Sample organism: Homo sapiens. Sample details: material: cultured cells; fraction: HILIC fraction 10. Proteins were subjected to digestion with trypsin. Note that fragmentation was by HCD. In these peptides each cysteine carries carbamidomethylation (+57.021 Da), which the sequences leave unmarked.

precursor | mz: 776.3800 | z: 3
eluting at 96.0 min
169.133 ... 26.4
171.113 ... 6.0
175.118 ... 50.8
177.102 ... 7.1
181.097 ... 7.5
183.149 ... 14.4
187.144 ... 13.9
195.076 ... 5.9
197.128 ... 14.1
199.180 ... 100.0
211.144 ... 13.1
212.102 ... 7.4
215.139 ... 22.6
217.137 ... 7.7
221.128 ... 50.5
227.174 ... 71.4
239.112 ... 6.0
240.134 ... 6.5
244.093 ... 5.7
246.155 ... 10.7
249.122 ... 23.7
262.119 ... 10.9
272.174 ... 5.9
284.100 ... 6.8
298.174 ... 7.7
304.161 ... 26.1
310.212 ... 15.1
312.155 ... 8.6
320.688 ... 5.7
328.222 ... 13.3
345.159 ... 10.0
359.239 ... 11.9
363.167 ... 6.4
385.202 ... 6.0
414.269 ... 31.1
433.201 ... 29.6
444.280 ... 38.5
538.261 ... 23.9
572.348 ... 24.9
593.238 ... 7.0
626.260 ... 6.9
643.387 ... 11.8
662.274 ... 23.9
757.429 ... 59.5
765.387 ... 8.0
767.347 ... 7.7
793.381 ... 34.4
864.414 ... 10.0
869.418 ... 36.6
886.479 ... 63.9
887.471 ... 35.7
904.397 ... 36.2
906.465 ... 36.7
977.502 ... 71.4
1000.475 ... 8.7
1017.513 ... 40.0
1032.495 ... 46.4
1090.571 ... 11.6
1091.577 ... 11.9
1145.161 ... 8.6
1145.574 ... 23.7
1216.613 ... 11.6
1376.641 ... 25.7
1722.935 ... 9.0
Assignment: LLTFN[Deamidated]PTYCALKELNDEER
How sure: good
Also possible: LLTFNPTYCALKELNDEER as its M+1 isotope (speculative)
Calculated monoisotopic mass: 2326.1151 Da
Bonds covered: 11 of 18
Source protein: Ubiquitin conjugation factor E4 A (UBE4A, Q14139)
Organism: Homo sapiens
Observed mass: 2326.118 Da
Residues whose order the peaks leave open: F4-Y8, E13-L14, N15-D16
Annotated peaks, taking the likeliest candidate:
199.180 → a2
227.174 → b2
175.118 → y1
1032.495 → y8
904.397 → y7
433.201 → y3
304.161 → y2
1376.641 → y11
662.274 → y5
1145.574 → y9
310.212 → b3-H2O
328.222 → b3
1216.613 → y10
345.159 → internal-CAL
593.238 → internal-PTYCA